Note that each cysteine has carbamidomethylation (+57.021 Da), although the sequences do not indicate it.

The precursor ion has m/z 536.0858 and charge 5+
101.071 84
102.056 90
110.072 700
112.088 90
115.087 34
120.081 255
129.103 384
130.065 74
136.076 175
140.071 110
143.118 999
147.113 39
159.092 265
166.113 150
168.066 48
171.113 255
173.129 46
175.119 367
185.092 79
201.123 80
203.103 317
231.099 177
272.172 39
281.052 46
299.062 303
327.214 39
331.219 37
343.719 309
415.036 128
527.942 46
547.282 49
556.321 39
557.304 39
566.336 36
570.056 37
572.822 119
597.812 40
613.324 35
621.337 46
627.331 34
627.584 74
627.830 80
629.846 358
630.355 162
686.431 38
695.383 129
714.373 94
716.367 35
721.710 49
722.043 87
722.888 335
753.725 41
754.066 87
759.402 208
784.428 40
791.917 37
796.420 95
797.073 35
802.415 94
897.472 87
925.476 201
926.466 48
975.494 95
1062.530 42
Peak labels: imm Q = 101.071, imm E = 102.056, imm H = 110.072, imm R-NH3 = 112.088, a2 = 143.118, imm W = 159.092, y2(2+) = 166.113, b2 = 171.113, int VT-CO = 173.129, y1 = 175.119, int VT = 201.123, int TE-CO = 203.103, int TE = 231.099, int LGR = 327.214, y2 = 331.219, y5(2+) = 343.719, y12(3+) = 527.942, y4-NH3 = 556.321, y9(2+) = 572.822, y10-NH3(2+) = 621.337, y10(2+) = 629.846, y5 = 686.431, y11-NH3(2+) = 714.373, y18(3+) = 721.710, y18(3+) M+1 = 722.043, y11(2+) = 722.888, y19(3+) = 759.402, y6-NH3 = 784.428, y20(3+) = 802.415, y16(2+) = 975.494
Proposed peptide: AVTELGRPAAEHWNSQKDLLERR
Match confidence: very high, 99%
Mods: none
Monoisotopic mass: 2675.3892 Da
Matched intensity: 64%

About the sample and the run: The sample originates from Homo sapiens. The sample: material: peripheral blood mononuclear cells; treatment: untreated control; extract: cytoplasmic proteins; method: LC-MS/MS, Q Exactive. Fragmentation by HCD.